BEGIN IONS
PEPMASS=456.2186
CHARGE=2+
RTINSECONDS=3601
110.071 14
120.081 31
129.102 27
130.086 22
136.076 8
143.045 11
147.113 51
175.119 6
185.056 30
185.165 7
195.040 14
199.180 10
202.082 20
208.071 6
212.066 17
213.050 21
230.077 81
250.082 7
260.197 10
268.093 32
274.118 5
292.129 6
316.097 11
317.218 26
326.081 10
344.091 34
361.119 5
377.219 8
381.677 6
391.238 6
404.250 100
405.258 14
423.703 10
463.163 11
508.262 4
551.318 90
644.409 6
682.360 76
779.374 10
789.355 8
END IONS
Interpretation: DNMFSGLK (confidence 0.99)
Mods: none; Elemental formula: C39H62N10O13S; Mass error: +0.9 ppm; Share of listed intensity explained: 73%; Backbone bonds with an ion: 6 of 7; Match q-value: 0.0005; Protein match: Glucose-6-phosphate isomerase (Gpi, Q6P6V0); Position in protein: 82-89; Neutral mass: 910.423 Da
Peak annotations:
120.081	imm(F)
129.102	y1-H2O
130.086	y1-NH3
147.113	y1
202.082	a2
212.066	b2-H2O
213.050	b2-NH3
230.077	b2
260.197	y2
274.118	int(FSG-H2O)
292.129	int(FSG)
317.218	y3
344.091	b3-NH3
361.119	b3
404.250	y4
551.318	y5
682.360	y6
779.374	y7-NH3

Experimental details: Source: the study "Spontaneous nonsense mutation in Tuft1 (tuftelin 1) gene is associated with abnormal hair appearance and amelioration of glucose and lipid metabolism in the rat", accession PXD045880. The sample was sourced from Rattus norvegicus. The study asks how a spontaneous nonsense mutation in the Tuft1 gene, found in the BXH6 recombinant inbred rat strain, affects glucose and lipid metabolism. Liver proteomes of four wild-type and four Tuft1 mutant BXH6 rats were compared by label-free DDA proteomics. Sample details: strain: BXH6 recombinant inbred; material: liver; genotype: Tuft1 nonsense mutant. Protease for the digest: trypsin. The peptide ions were fragmented by HCD; the mass spectrometer was Orbitrap Exploris 480.